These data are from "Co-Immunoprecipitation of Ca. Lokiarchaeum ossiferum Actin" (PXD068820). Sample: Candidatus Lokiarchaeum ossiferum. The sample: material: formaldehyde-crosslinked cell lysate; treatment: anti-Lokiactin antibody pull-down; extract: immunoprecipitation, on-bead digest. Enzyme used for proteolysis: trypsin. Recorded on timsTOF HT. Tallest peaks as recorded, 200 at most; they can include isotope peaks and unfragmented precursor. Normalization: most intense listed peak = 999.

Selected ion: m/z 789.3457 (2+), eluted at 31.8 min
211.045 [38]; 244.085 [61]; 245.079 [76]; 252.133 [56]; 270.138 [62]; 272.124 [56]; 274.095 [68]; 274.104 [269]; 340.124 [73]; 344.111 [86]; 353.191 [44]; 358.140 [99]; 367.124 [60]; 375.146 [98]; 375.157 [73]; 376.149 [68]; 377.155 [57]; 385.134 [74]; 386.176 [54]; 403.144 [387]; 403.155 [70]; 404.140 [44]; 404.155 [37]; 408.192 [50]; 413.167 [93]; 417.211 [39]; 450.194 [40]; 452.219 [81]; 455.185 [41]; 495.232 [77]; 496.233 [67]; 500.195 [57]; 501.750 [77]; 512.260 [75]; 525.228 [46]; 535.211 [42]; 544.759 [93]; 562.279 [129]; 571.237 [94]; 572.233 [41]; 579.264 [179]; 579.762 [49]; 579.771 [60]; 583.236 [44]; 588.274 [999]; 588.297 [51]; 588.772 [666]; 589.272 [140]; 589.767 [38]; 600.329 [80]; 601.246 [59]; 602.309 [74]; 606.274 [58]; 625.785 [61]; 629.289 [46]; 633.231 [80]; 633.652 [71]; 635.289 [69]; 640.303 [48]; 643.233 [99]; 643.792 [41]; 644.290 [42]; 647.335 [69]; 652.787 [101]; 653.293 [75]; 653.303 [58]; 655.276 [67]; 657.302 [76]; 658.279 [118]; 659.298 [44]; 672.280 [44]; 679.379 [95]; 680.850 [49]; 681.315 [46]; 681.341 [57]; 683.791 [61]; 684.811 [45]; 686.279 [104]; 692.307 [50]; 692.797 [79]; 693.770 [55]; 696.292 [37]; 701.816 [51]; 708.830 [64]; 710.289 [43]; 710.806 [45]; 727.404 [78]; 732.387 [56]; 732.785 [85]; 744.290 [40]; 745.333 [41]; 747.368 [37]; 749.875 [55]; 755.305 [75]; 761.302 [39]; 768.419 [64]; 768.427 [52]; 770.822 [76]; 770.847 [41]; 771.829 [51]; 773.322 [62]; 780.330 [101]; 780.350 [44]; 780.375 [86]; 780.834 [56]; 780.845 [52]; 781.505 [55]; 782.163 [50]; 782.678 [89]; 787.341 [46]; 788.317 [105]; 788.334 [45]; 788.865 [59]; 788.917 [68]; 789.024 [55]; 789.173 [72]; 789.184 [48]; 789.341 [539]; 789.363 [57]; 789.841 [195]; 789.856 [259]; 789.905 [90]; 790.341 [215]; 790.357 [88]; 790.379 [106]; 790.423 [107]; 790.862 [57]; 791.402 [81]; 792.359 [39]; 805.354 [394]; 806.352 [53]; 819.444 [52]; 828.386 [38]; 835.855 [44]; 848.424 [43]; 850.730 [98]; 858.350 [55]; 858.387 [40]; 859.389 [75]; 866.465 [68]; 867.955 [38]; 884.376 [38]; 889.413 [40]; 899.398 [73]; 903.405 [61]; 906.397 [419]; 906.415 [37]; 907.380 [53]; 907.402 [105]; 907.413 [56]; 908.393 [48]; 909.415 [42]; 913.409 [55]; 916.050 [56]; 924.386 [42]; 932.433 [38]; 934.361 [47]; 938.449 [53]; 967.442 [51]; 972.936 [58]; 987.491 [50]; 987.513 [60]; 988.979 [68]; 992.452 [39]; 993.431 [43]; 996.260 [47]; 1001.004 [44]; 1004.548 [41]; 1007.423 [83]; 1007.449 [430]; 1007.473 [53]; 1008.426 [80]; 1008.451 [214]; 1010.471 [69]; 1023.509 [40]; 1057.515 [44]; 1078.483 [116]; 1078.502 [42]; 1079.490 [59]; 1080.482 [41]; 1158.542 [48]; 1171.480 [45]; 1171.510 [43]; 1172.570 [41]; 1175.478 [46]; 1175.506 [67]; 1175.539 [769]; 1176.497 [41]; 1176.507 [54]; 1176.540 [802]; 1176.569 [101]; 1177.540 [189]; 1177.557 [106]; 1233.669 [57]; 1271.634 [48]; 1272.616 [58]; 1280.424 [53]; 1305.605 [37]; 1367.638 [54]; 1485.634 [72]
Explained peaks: 274.104 b3; 385.134 b4-18; 403.144 b4; 408.192 y3; 413.167 int(ADEP); 495.232 y4; 500.195 b5; 571.237 b6; 579.264 y10-18^2; 579.762 y10-18^2 M+1; 579.771 y10-18^2 M+1; 588.274 y10^2; 588.772 y10^2 M+1; 589.272 y10^2 M+2; 643.792 y11-18^2; 644.290 y11-17^2; 652.787 y11^2; 653.293 y11^2 M+1; 658.279 y5; 672.280 b7; 745.333 a8; 755.305 b8-18; 773.322 b8; 780.330 prec-18^2; 780.834 prec-18^2 M+1; 780.845 prec-17^2; 787.341 y6-18; 789.341 prec^2; 789.841 prec^2 M+1; 790.341 prec^2 M+2; 805.354 y6; 806.352 y6 M+1; 906.397 y7; 907.402 y7 M+1; 1007.449 y8; 1008.451 y8 M+1; 1078.483 y9; 1079.490 y9 M+1; 1175.539 y10; 1176.540 y10 M+1; 1177.540 y10 M+2
Likeliest peptide: SADEPATTFYSC[Carbamidomethyl]TK
Confidence: high
Chemical formula: C67H100N16O26S
Theoretical neutral mass: 1576.6715 Da
Share of listed intensity explained: 47%
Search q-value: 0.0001
Measured neutral mass: 1576.677 Da
Order taken from the database: S1-D3, C12-K14